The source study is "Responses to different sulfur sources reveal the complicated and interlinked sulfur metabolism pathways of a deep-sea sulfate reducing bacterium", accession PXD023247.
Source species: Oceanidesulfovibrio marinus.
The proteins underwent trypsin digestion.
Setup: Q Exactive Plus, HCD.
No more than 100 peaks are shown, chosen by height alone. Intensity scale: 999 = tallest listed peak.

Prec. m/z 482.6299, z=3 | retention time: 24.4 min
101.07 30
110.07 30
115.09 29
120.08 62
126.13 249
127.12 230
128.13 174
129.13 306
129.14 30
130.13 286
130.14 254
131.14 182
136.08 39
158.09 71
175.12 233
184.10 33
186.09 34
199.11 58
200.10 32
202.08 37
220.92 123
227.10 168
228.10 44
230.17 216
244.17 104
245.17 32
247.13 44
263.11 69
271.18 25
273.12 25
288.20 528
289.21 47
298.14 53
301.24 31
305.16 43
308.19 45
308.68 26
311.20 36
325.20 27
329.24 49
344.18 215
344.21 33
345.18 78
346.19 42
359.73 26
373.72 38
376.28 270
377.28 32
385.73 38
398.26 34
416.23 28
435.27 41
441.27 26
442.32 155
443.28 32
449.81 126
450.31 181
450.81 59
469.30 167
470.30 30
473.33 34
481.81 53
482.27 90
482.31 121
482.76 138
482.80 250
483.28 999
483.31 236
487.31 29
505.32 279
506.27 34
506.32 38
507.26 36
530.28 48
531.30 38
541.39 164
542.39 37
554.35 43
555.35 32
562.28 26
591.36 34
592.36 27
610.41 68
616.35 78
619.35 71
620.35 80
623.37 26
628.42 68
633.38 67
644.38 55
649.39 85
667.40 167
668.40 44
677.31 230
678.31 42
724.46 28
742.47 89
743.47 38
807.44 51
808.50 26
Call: [+229.1629]-VIVSNAQEK[+229.1629]
Match confidence: 99%
Mass error: +1.6 ppm
Matched intensity: 36%
Backbone bonds with an ion: 8 of 8
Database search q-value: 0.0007
Precursor neutral mass: 1444.868 Da
Peak labels:
reporter 129.13
reporter 130.13
y2 505.32
y1 376.28
reporter 130.14
reporter 126.13
reporter 127.12
tag ion 230.17
reporter 131.14
reporter 128.13
b3 541.39
b2 442.32
b5 742.47
y3-NH3 616.35
b4 628.42
b4-H2O 610.41
y3 633.38
b1 329.24
y3-H2O^2+ 308.19
y2 13C 506.32
b5 13C 743.47
b3 13C 542.39
y1 13C 377.28
a1 301.24
immonium Q 101.07
reporter 129.14
y2-H2O 487.31
b5-H2O 724.46
y3-NH3^2+ 308.68
SNA internal 273.12